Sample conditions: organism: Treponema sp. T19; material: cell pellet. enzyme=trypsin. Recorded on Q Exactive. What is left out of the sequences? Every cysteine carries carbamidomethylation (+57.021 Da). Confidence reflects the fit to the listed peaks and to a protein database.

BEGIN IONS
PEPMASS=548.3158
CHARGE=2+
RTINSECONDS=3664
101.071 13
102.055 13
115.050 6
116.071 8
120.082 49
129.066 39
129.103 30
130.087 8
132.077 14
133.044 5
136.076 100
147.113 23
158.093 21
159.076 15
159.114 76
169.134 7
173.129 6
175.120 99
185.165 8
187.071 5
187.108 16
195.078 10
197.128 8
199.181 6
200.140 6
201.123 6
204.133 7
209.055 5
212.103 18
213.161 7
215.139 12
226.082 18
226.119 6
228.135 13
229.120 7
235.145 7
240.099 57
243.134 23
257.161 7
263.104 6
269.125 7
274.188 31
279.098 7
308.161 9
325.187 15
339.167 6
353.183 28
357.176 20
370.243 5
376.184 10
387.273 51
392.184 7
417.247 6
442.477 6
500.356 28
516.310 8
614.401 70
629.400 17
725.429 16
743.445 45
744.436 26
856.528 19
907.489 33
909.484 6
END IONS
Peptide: (-17.03)-QQLENIIVR
Probability: 99%
Lower-ranked matches: nothing close
PTMs: cyclisation to pyroglutamate on the N-terminus; Molecular formula: C48H82N14O15; Mass error: +7.9 ppm; Explained intensity: 50%; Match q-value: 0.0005; Precursor neutral mass: 1094.617 Da; Order not shown by the fragments: Q1-Q2
Matched peaks: y1 175.120; y2 274.188; y3 387.273; y4 500.356; y5 614.401; y6 743.445; y7 856.528; b2 240.099; b3 353.183; y1-NH3 158.093; y2-NH3 257.161; y3-NH3 370.243; y6-H2O 725.429; a2 212.103; a3 325.187; internal IV-CO 185.165; internal NI-CO 200.140; internal IV 213.161; internal LE-CO 215.139; internal NI 228.135; internal LE 243.134; internal LEN-H2O 339.167; internal LEN 357.176; immonium Q 101.071; immonium E 102.055